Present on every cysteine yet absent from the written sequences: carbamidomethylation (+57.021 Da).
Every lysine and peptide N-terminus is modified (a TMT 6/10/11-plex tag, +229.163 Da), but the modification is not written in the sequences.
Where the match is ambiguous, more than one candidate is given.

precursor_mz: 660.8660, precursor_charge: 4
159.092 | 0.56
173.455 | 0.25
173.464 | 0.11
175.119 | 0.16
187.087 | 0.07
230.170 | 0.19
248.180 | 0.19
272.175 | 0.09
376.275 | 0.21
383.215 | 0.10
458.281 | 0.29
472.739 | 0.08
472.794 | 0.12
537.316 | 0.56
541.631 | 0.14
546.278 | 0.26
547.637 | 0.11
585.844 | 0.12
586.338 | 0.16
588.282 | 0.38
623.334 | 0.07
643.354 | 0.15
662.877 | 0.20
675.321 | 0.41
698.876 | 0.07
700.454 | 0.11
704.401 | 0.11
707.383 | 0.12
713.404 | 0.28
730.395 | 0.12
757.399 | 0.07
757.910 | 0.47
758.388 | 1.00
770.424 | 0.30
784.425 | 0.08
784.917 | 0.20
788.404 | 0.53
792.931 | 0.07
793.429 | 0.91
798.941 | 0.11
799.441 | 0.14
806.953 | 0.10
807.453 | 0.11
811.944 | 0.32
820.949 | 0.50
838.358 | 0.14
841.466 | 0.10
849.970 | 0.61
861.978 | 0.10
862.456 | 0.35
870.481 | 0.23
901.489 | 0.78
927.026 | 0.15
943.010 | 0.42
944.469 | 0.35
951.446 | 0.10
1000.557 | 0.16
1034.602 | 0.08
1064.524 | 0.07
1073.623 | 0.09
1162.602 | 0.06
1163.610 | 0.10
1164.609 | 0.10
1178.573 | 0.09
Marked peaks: 175.119 = y1 +R; 383.215 = y3 +AH; 546.278 = y4 +Y; 675.321 = y5 +E; 788.404 = y6 +L; 901.489 = y7 +I; 1000.557 = y8 +V; 472.794 = b4 2+; 1073.623 = b5 +E; 537.316 = b5 2+; 585.844 = b6 2+ +P; 662.877 = b8 2+ +PG; 713.404 = b9 2+ +T; 770.424 = b10 2+ +N; 820.949 = b11 2+ +T; 870.481 = b12 2+ +V; 927.026 = b13 2+ +I; 704.401 = b9-H2O 2+; 811.944 = b11-H2O 2+; 230.170 = cleaved tag
Sequence: EEVKEPPGTNTVILEYAHR [firm, 99%]
Formula: C112[13C]8H192N28[15N]2O36; Share of listed intensity explained: 38%; Bonds covered: 13 of 18; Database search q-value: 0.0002; Protein: Small membrane A-kinase anchor protein (C2orf88, Q9BSF0); Location: 46-64

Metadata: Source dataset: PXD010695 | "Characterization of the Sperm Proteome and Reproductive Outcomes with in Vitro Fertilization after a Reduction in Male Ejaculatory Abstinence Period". Sample from Homo sapiens. The protein sample was treated with trypsin for digestion. The mass spectrometer used was Orbitrap Fusion, with HCD as the fragmentation method.